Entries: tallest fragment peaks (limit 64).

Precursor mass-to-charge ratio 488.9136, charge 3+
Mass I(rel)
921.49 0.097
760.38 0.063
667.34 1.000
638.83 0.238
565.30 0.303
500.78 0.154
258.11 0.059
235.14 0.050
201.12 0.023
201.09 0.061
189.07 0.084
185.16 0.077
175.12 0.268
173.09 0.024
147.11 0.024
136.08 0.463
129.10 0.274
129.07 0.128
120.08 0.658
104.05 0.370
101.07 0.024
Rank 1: MGFEQLAELRDR
Match confidence: high, 90%
PTMs: none
Molecular formula: C62H101N19O20S
Calculated monoisotopic mass: 1463.7191 Da
Precursor error: -0.1 ppm
Matched intensity: 73%
Protein match: ProQ/FinO domain-containing protein (PP_2182, Q88KV7)
What each peak is: 667.34 -> y11++, 120.08 -> imm. F, 104.05 -> imm. M, 565.30 -> y9++, 175.12 -> y1, 638.83 -> y10++, 500.78 -> y8++, 189.07 -> b2, 201.09 -> internal-AE, 258.11 -> internal-EQ, 173.09 -> internal-AE-CO, 101.07 -> imm. Q

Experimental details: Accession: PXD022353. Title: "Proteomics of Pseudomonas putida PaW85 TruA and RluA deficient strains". The sample was taken from Pseudomonas putida KT2440. Experimental condition: strain: PaW85 (KT2440 isogenic); material: whole cells; genotype: rluA deletion; medium: M9 glucose + casamino acids; time: mid-log phase. Proteolysis was carried out with trypsin. Acquisition instrument: LTQ Orbitrap XL.